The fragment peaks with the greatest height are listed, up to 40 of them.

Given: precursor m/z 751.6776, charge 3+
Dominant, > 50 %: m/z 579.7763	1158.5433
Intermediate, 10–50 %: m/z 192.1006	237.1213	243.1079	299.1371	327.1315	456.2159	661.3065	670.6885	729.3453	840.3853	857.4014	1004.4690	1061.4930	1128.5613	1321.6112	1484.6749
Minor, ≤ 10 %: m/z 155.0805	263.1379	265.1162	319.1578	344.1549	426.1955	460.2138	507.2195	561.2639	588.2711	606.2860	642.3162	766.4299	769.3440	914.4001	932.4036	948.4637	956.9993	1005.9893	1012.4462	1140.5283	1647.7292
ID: YTGGQVYYYPGFQSSVHGDK, very high
Chemical formula: C104H141N25O32 | Calculated monoisotopic mass: 2252.0174 Da | Share of listed intensity explained: 85% | Observed mass: 2252.011 Da
Fragment ions:
319.1578 → y3
456.2159 → y4
642.3162 → y6
729.3453 → y7
857.4014 → y8
1004.4690 → y9
1061.4930 → y10
1158.5433 → y11
579.7763 → y11^2
1321.6112 → y12
661.3065 → y12^2
1484.6749 → y13
1647.7292 → y14
265.1162 → b2
507.2195 → b5
606.2860 → b6
769.3440 → b7
932.4036 → b8
840.3853 → y8-17
1140.5283 → y11-18
588.2711 → b6-18
914.4001 → b8-18
237.1213 → a2
155.0805 → internal PG
243.1079 → internal GGQ
263.1379 → internal VY
299.1371 → internal YY-28
327.1315 → internal YY
344.1549 → internal TGGQ
426.1955 → internal VYY

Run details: Source species: Arabidopsis thaliana. The peptides result from digestion with trypsin.